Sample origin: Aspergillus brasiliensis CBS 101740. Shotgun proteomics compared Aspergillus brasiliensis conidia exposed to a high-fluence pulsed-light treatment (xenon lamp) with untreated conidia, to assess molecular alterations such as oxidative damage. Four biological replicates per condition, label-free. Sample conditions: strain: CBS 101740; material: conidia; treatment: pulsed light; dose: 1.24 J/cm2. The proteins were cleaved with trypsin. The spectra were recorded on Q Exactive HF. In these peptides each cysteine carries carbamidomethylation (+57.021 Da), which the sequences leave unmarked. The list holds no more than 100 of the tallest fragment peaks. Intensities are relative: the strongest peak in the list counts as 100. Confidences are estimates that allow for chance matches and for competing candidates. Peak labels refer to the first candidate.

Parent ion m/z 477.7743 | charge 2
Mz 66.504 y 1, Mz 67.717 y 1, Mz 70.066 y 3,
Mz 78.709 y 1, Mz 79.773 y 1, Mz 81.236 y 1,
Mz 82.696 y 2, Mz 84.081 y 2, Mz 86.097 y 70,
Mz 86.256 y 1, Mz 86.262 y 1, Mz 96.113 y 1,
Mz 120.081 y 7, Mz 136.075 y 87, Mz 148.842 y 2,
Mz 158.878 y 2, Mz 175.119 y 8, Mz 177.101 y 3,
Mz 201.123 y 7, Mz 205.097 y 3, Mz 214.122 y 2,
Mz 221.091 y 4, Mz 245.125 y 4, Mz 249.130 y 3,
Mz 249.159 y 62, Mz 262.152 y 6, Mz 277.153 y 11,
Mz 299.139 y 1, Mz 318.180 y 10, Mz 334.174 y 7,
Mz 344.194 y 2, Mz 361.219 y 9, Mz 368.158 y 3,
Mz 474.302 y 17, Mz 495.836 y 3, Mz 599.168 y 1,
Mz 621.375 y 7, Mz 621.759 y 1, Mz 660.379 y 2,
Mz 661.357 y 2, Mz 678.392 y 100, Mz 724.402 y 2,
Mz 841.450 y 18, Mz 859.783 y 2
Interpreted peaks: {"175.119": "y1+", "262.152": "y2+", "361.219": "y3+", "474.302": "y4+", "621.375": "y5+", "678.392": "y6+", "841.450": "y7+", "277.153": "b2+", "334.174": "b3+", "245.125": "y2-NH3+", "344.194": "y3-NH3+", "660.379": "y6-H2O+", "661.357": "y6-NH3+", "249.159": "a2+", "177.101": "int. GF-CO", "205.097": "int. GF", "221.091": "int. YG", "318.180": "int. GFL", "368.158": "int. YGF", "86.097": "Imm-L/I", "120.081": "Imm-F", "136.075": "Imm-Y"}
Interpretation: LYGFLVSR
Match confidence: very strong, 99%
Competing matches: none
Elemental formula: C46H71N11O11
Intensity explained: 91%
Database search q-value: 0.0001
Measured neutral mass: 953.534 Da